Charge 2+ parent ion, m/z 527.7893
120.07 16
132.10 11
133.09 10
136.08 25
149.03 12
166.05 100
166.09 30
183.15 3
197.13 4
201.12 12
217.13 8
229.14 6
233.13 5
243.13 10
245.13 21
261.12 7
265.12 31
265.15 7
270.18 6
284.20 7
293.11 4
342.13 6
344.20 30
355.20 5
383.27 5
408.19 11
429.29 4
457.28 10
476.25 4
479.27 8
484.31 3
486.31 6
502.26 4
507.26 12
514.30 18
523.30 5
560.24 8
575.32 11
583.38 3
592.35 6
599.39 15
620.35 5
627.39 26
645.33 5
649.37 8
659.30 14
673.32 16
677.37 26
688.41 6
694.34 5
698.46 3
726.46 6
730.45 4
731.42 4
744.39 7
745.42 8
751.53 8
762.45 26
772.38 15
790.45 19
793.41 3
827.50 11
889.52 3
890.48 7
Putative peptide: YPFVLGLVM[Oxidation] (confidence 99%)
PTMs: oxidation on M9
Chemical formula: C52H79N9O12S
Theoretical neutral mass: 1053.5569 Da
Bond coverage: 7 of 8
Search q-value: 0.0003
Source protein: Sphingosine-1-phosphate phosphatase 2 (SGPP2, Q8IWX5)
Location: 187-195
Species: Homo sapiens
Neutral mass: 1053.564 Da
Residues the ladder does not order: Y1-P2
Interpreted peaks:
136.08 → Y immonium
166.05 → y1
201.12 → y2-CH4SO
233.13 → a2
261.12 → b2
265.12 → y2
270.18 → int VLG
284.20 → int LGL
344.20 → int PFV
383.27 → int VLGL
408.19 → b3
457.28 → int PFVL
479.27 → a4
507.26 → b4
514.30 → int PFVLG
583.38 → y6-CH4SO
592.35 → a5
620.35 → b5
627.39 → int PFVLGL
649.37 → a6
677.37 → b6
730.45 → y7-CH4SO
762.45 → a7
790.45 → b7
827.50 → y8-CH4SO
889.52 → b8

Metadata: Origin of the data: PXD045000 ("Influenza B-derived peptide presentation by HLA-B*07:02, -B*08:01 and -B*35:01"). Derived from Homo sapiens. Sample details: strain: C1R.B*35:01; material: B-lymphoblastoid cells; genotype: transfected with HLA-B*35:01; treatment: uninfected; extract: HLA class I peptides immunopurified with W6/32 antibody; fraction: pool 1. Which protease was used? None; the peptides were measured undigested. Acquired on Q Exactive.